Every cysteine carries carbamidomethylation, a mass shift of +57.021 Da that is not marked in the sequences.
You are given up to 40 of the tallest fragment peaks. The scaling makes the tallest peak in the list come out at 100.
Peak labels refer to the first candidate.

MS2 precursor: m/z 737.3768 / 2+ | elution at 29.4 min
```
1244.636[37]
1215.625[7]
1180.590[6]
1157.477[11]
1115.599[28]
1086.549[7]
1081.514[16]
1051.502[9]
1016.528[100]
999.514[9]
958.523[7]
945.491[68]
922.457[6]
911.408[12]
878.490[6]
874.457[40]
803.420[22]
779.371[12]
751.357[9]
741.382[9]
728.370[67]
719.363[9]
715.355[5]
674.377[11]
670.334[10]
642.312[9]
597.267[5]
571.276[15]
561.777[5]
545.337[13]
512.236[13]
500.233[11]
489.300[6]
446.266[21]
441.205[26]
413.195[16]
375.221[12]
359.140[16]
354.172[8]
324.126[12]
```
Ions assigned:
375.221,y3 +VEK
446.266,y4 +A
545.337,y5 +V
674.377,y6 +E
803.420,y7 +E
874.457,y8 +A
945.491,y9 +A
1016.528,y10 +A
1115.599,y11 +V
1244.636,y12 +E
999.514,y10-NH3
441.205,b4-NH3
512.236,b5-NH3
911.408,b9-H2O
1081.514,b11-H2O
1180.590,b12-H2O
728.370,p-H2O 2+
Possible sequences:
- QTEVAAAEEVAVEK - 99%
Modifications: none
Error: +2.2 ppm
Matched intensity: 71%
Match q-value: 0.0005
Precursor neutral mass: 1472.739 Da

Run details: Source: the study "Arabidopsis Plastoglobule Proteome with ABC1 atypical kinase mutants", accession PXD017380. Sample from Arabidopsis thaliana. Conditions of this sample: strain: Col-0; time: 2.5 weeks growth; medium: soil, 16 hour photoperiod. Digest: trypsin. The measurements were made on Q Exactive.